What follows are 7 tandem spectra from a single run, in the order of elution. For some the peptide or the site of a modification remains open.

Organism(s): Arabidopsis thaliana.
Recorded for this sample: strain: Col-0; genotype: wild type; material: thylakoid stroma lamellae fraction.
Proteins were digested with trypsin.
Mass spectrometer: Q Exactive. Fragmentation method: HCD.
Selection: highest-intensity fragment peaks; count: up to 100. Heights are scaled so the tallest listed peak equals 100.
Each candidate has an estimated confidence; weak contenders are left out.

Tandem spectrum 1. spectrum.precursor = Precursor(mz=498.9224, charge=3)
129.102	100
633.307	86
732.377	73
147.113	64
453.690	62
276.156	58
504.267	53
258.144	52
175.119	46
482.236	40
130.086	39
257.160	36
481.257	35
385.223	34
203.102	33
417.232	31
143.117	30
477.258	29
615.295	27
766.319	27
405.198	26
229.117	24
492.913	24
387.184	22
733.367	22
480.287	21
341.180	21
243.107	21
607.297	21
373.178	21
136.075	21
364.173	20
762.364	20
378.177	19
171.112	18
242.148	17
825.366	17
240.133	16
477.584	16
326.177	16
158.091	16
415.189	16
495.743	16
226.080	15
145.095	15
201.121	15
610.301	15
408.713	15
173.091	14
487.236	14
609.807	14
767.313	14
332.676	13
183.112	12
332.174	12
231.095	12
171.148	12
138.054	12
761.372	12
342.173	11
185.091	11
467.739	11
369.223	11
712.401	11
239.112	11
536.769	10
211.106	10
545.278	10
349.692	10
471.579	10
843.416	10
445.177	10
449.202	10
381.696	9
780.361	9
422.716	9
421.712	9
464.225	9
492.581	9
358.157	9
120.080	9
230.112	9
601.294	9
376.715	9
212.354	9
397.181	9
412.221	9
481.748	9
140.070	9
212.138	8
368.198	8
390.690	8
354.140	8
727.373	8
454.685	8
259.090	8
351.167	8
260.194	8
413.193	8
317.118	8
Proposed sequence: M[Oxidation]KKETQVEVEEK via the M+1 peak
Probability: 0.99
Close rivals: none
Identified fragments:
147.11  y1 +K
276.16  y2 +E
405.20  y3 +E
203.10  y3++
504.27  y4 +V
633.31  y5 +E
732.38  y6 +V
381.70  b6++
545.28  b9++ +VEV
609.81  b10++ +E
129.10  y1-H2O
130.09  y1-NH3
258.14  y2-H2O
387.18  y3-H2O
487.24  y4-NH3
615.30  y5-H2O
843.42  y7-NH3
421.71  y7-H2O++
212.14  b2-CH4SO
373.18  b6-NH3++
422.72  b7-NH3++
536.77  b9-NH3++
601.29  b10-NH3++
477.26  precursor-CH4SO+++
492.58  precursor-H2O+++
492.91  precursor-NH3+++

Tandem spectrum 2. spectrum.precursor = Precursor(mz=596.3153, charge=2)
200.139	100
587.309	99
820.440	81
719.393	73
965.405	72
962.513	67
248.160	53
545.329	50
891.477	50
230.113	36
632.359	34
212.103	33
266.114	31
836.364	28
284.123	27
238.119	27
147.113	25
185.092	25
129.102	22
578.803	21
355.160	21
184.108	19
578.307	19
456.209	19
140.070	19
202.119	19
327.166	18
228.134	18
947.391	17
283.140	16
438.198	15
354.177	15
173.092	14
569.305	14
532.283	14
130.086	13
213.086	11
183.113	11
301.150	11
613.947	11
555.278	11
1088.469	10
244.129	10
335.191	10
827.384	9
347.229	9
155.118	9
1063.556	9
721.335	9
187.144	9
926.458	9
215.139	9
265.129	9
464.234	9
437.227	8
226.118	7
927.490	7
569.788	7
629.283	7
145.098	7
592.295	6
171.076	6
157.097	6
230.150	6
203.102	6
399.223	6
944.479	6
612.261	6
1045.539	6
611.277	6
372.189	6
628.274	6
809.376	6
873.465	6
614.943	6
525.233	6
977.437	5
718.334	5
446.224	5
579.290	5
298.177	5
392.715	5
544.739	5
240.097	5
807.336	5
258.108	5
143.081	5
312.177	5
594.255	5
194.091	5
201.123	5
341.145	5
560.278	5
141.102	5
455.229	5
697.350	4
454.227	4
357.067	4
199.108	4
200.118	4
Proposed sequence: QTAATSSPTVTK
Probability: 0.99
Close rivals: none
Identified fragments:
147.11  y1 +K
248.16  y2 +T
347.23  y3 +V
545.33  y5 +PT
632.36  y6 +S
719.39  y7 +S
820.44  y8 +T
891.48  y9 +A
962.51  y10 +A
1063.56  y11 +T
532.28  y11++
230.11  b2 +QT
301.15  b3 +A
372.19  b4 +A
129.10  y1-H2O
130.09  y1-NH3
230.15  y2-H2O
873.47  y9-H2O
212.10  b2-H2O
213.09  b2-NH3
283.14  b3-H2O
284.12  b3-NH3
354.18  b4-H2O
355.16  b4-NH3
455.23  b5-H2O
456.21  b5-NH3
629.28  b7-H2O
827.38  b9-H2O
926.46  b10-H2O
202.12  a2
587.31  precursor-H2O++
143.08  internal AA
145.10  internal TA-CO
157.10  internal SP-CO
173.09  internal TA
183.11  internal TV-H2O
185.09  internal SP
199.11  internal PT
201.12  internal TV
226.12  internal TAA-H2O
244.13  internal TAA
298.18  internal PTV
399.22  internal PTVT

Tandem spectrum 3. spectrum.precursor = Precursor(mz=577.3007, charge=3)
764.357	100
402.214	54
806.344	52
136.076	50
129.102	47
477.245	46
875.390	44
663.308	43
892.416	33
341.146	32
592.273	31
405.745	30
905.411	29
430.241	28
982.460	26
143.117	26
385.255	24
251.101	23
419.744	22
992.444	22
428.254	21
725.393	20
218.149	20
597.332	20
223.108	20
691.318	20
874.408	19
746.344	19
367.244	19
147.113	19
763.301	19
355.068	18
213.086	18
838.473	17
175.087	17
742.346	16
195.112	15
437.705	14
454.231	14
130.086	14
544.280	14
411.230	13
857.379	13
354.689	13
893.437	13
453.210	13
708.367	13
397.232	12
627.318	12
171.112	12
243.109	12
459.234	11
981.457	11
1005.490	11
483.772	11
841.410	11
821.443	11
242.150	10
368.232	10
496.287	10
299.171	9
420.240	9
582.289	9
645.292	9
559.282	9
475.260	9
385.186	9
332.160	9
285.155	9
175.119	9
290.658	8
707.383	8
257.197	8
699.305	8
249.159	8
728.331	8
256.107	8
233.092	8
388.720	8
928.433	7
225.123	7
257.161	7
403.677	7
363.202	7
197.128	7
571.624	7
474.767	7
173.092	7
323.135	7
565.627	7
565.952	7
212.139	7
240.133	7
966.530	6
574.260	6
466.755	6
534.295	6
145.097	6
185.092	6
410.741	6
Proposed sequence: KKQPDQLQTADGW[Oxidation]AK
Probability: 0.75
Close rivals: none
Identified fragments:
147.11  y1 +K
218.15  y2 +A
477.25  y4 +GW[Oxidation]
592.27  y5 +D
663.31  y6 +A
332.16  y6++
764.36  y7 +T
892.42  y8 +Q
1005.49  y9 +L
257.20  b2 +KK
129.10  b2++
385.26  b3 +Q
597.33  b5 +PD
299.17  b5++
725.39  b6 +Q
363.20  b6++
838.47  b7 +L
419.74  b7++
966.53  b8 +Q
483.77  b8++
534.30  b9++ +T
130.09  y1-NH3
402.21  y3-H2O
459.23  y4-H2O
574.26  y5-H2O
645.29  y6-H2O
746.34  y7-H2O
874.41  y8-H2O
875.39  y8-NH3
437.71  y8-H2O++
367.24  b3-H2O
368.23  b3-NH3
290.66  b5-NH3++
707.38  b6-H2O
708.37  b6-NH3
354.69  b6-NH3++
821.44  b7-NH3
410.74  b7-H2O++
411.23  b7-NH3++
474.77  b8-H2O++
475.26  b8-NH3++
571.62  precursor-NH3+++
145.10  internal TA-CO
173.09  internal TA
185.09  internal PD-CO
213.09  internal PD
242.15  internal QL
257.16  internal KQ
341.15  internal QPD
454.23  internal PDQL
582.29  internal PDQLQ

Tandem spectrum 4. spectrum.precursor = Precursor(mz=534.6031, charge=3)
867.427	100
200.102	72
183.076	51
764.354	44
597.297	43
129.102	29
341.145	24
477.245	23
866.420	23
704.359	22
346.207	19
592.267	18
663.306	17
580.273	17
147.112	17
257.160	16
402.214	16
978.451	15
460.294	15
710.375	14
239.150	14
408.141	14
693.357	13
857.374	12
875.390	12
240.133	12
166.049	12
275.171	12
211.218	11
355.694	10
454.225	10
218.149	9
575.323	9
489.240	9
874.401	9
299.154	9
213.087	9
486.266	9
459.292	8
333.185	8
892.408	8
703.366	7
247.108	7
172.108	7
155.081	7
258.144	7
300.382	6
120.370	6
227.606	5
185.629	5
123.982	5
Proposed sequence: KQPDQLQTADGW[Oxidation]AK
Probability: 0.75
Close rivals: none
Identified fragments:
147.11  y1 +K
218.15  y2 +A
477.25  y4 +GW[Oxidation]
592.27  y5 +D
663.31  y6 +A
764.35  y7 +T
892.41  y8 +Q
257.16  b2 +KQ
597.30  b5 +PDQ
299.15  b5++
710.38  b6 +L
355.69  b6++
129.10  y1-H2O
402.21  y3-H2O
874.40  y8-H2O
875.39  y8-NH3
239.15  b2-H2O
240.13  b2-NH3
580.27  b5-NH3
693.36  b6-NH3
341.15  internal QPD
454.23  internal PDQL

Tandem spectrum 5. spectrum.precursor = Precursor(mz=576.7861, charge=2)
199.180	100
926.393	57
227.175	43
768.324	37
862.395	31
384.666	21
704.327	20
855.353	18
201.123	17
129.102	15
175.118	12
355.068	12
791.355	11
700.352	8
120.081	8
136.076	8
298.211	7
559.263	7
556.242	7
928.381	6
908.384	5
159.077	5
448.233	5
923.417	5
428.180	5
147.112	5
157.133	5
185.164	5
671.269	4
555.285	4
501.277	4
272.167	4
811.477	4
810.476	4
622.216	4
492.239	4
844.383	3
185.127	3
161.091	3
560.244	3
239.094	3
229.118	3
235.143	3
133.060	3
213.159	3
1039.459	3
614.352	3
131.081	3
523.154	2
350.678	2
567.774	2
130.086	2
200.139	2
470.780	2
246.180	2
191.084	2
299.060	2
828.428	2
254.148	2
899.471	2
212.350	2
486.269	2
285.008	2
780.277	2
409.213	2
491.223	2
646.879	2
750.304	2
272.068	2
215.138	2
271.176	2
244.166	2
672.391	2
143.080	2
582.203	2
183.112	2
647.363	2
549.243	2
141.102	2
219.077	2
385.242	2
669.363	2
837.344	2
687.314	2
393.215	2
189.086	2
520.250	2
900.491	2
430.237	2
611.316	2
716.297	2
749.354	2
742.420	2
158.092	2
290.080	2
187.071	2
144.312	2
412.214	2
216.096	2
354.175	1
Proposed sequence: LIASPDM[Oxidation]M[Dioxidation]VK
Probability: 0.90
Close rivals: none
Identified fragments:
147.11  y1 +K
246.18  y2 +V
409.21  y3 +M[Dioxidation]
556.24  y4 +M[Oxidation]
671.27  y5 +D
768.32  y6 +P
384.67  y6++
855.35  y7 +S
428.18  y7++
926.39  y8 +A
227.18  b2 +LI
298.21  b3 +A
385.24  b4 +S
129.10  y1-H2O
130.09  y1-NH3
704.33  y6-CH4SO
750.30  y6-H2O
791.36  y7-CH4SO
837.34  y7-H2O
862.40  y8-CH4SO
908.38  y8-H2O
199.18  a2
567.77  precursor-H2O++
131.08  internal AS-CO
157.13  internal IA-CO
159.08  internal AS
185.13  internal IA
622.22  internal PDM[Oxidation]M[Dioxidation]V

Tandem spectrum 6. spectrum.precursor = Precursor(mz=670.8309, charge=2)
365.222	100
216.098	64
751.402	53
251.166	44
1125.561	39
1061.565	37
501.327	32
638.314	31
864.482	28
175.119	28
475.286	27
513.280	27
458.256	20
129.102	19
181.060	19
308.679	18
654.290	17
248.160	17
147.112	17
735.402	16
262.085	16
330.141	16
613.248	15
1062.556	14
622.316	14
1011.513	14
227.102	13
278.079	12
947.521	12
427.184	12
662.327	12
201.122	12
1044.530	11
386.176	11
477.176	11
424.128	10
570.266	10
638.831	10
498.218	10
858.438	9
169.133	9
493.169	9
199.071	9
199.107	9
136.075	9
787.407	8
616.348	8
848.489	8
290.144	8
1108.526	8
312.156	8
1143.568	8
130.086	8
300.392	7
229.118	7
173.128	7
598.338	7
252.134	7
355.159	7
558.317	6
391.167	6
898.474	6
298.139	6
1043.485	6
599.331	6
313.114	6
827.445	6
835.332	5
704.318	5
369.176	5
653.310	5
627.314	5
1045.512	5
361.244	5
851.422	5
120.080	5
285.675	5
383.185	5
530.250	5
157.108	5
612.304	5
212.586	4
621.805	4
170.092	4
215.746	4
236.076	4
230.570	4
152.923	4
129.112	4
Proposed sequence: SQNM[Oxidation]ILM[Dioxidation]GGLTK
Probability: 0.90
Close rivals: none
Identified fragments:
147.11  y1 +K
248.16  y2 +T
361.24  y3 +L
475.29  y5 +GG
638.31  y6 +M[Dioxidation]
751.40  y7 +L
864.48  y8 +I
1011.51  y9 +M[Oxidation]
1125.56  y10 +N
627.31  y11++ +Q
216.10  b2 +SQ
330.14  b3 +N
477.18  b4 +M[Oxidation]
129.10  y1-H2O
130.09  y1-NH3
458.26  y5-NH3
947.52  y9-CH4SO
1061.57  y10-CH4SO
1108.53  y10-NH3
199.07  b2-NH3
313.11  b3-NH3
638.83  precursor-CH4SO++
278.08  internal M[Dioxidation]GG
391.17  internal LM[Dioxidation]GG

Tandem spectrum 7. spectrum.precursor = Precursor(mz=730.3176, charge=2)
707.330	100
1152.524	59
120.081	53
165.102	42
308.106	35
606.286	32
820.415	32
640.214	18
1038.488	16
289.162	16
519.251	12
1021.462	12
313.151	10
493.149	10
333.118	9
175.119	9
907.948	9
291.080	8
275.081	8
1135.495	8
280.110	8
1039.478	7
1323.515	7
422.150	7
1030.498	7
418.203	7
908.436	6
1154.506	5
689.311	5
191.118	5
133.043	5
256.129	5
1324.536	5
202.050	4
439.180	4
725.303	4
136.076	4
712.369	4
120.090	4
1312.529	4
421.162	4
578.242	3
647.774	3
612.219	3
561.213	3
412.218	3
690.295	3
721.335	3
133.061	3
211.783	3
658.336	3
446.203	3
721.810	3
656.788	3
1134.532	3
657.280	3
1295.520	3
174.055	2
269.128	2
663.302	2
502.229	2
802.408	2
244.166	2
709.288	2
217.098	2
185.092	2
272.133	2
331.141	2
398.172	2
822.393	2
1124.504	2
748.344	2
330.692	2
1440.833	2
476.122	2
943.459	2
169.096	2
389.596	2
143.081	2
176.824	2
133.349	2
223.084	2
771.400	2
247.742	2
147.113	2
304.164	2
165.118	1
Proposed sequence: FC[Carbamidomethyl]NW[Dioxidation]ITSTENR
Probability: 0.90
Close rivals: none
Identified fragments:
175.12  y1 +R
289.16  y2 +N
418.20  y3 +E
519.25  y4 +T
606.29  y5 +S
707.33  y6 +T
820.42  y7 +I
1038.49  y8 +W[Dioxidation]
1152.52  y9 +N
656.79  y10++ +C[Carbamidomethyl]
308.11  b2 +FC[Carbamidomethyl]
422.15  b3 +N
640.21  b4 +W[Dioxidation]
272.13  y2-NH3
502.23  y4-NH3
802.41  y7-H2O
1021.46  y8-NH3
1135.50  y9-NH3
1295.52  y10-NH3
647.77  y10-H2O++
280.11  a2
612.22  a4
721.81  precursor-NH3++
275.08  internal C[Carbamidomethyl]N
333.12  internal NW[Dioxidation]
446.20  internal NW[Dioxidation]I
493.15  internal C[Carbamidomethyl]NW[Dioxidation]
120.08  F immonium
133.04  C(cam) immonium